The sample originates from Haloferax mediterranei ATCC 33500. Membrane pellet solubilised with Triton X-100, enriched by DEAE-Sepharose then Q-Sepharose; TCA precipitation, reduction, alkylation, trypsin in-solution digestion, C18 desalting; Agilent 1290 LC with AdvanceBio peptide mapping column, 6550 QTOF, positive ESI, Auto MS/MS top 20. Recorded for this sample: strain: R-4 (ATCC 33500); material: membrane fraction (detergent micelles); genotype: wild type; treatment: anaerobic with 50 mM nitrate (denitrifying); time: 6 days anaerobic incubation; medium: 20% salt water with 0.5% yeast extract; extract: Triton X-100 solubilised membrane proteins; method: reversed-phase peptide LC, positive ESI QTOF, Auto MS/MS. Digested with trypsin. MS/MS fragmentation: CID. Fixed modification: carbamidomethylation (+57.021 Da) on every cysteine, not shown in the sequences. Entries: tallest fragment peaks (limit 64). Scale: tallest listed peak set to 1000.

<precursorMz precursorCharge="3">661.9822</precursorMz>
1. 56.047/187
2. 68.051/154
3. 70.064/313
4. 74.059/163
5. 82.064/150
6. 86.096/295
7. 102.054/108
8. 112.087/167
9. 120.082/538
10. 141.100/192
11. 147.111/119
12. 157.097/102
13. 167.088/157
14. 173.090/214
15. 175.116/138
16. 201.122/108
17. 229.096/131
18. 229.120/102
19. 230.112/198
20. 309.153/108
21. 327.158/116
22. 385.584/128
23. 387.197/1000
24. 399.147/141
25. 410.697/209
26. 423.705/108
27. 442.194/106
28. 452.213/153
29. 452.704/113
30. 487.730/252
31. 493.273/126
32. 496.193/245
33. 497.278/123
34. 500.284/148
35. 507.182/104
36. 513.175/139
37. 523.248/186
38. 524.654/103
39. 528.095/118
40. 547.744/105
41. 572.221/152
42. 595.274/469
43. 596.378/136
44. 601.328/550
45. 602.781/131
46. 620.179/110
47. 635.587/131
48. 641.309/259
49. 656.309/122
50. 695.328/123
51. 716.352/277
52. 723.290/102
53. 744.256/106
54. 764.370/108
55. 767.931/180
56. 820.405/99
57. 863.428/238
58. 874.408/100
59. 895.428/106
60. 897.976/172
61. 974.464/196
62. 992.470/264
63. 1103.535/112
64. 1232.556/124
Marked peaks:
387.197,y3
601.328,y5
120.082,immonium F
595.274,b6
70.064,immonium P
86.096,immonium L/I
716.352,y6
992.470,b11
487.730,y8-H2O 2+
863.428,y7
173.090,int(TA)
230.112,int(AGT)
974.464,b11-H2O
141.100,a2
523.248,y9-H2O 2+
112.087,immonium R-NH3
74.059,immonium T
500.284,y4
399.147,b4
175.116,y1
602.781,y11-NH3 2+
695.328,y13 2+
656.309,p-NH3 3+
423.705,y7-NH3 2+
102.054,immonium E
Proposed sequence: APDDPVPAGTAEFDTLPDR
ID confidence: confident
PTMs: none; Formula: C86H130N22O32; Calculated mass: 1982.9222 Da; Precursor error: +1.3 ppm; Cleavages seen: 9 of 18; Species: Haloferax mediterranei